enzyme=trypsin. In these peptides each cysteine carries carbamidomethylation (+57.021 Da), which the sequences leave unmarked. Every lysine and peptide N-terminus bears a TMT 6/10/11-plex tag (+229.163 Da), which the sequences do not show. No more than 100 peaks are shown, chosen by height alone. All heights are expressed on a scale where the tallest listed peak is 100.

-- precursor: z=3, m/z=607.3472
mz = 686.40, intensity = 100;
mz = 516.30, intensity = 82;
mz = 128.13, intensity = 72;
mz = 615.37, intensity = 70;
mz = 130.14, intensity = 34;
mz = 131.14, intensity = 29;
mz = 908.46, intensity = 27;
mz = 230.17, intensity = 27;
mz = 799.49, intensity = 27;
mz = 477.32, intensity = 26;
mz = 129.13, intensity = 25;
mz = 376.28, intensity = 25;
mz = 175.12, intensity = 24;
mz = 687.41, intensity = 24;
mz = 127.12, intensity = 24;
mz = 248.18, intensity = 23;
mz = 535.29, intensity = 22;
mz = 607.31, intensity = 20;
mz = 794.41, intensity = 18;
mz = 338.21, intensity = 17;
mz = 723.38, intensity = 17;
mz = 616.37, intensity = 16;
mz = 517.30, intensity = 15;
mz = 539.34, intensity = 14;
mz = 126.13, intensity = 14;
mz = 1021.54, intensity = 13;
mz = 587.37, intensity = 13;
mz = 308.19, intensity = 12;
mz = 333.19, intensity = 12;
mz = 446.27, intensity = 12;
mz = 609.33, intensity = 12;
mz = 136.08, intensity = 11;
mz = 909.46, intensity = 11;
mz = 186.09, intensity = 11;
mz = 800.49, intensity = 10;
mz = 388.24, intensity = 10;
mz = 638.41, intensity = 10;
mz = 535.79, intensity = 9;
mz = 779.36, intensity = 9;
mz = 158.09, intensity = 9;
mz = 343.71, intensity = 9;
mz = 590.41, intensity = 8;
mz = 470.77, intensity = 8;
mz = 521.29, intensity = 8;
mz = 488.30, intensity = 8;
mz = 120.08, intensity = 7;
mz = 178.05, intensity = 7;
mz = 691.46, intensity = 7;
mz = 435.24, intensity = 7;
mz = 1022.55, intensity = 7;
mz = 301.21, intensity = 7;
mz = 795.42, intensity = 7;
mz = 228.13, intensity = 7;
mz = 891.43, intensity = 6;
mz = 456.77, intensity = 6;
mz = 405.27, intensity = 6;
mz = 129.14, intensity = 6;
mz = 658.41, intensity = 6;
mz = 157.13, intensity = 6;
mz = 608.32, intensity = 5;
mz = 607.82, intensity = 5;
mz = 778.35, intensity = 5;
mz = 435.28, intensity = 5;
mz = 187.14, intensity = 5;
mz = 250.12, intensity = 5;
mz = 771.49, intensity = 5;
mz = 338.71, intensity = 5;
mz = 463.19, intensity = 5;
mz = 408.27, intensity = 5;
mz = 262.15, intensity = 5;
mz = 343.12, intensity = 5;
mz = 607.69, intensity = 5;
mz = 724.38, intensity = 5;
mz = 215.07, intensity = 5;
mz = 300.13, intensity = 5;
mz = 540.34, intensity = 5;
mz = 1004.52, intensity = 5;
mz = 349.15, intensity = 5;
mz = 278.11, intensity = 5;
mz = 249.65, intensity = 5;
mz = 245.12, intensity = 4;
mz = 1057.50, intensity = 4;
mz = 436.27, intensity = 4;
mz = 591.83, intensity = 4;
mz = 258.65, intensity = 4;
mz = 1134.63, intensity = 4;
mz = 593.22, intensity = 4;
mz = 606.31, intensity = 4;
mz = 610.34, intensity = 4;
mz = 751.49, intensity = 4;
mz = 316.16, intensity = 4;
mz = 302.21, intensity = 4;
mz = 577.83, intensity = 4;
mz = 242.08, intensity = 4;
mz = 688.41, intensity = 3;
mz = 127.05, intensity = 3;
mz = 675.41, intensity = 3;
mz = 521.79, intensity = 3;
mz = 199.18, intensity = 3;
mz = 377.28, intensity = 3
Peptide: ASQVAILNANYIASR (99%)
Modified residues: only the fixed ones
Calculated monoisotopic mass: 1819.0155 Da
Share of listed intensity explained: 70%
Measured neutral mass: 1819.020 Da
Stretches of unproven order: none
Identified fragments:
- 175.12: y1
- 262.15: y2
- 333.19: y3
- 446.27: y4
- 609.33: y5
- 723.38: y6
- 794.41: y7
- 908.46: y8
- 1021.54: y9
- 1134.63: y10
- 301.21: b1
- 388.24: b2
- 516.30: b3
- 615.37: b4
- 686.40: b5
- 799.49: b6
- 158.09: y1-NH3
- 245.12: y2-NH3
- 316.16: y3-NH3
- 891.43: y8-NH3
- 1004.52: y9-NH3
- 488.30: a3
- 587.37: a4
- 658.41: a5
- 771.49: a6
- 186.09: int(NA)
- 228.13: int(QV)
- 250.12: int(NY-CO)
- 278.11: int(NY)
- 300.13: int(NAN)
- 349.15: int(ANY)
- 463.19: int(NANY)
- 136.08: imm. Y
- 230.17: cleaved tag
- 126.13: tag reporter
- 127.12: tag reporter
- 128.13: tag reporter
- 129.13: tag reporter
- 129.14: tag reporter
- 130.14: tag reporter
- 131.14: tag reporter
- 517.30: b3 13C
- 610.34: y5 13C
- 616.37: b4 13C
- 687.41: b5 13C
- 688.41: b5 13C2
- 724.38: y6 13C
- 795.42: y7 13C
- 800.49: b6 13C
- 909.46: y8 13C
- 1022.55: y9 13C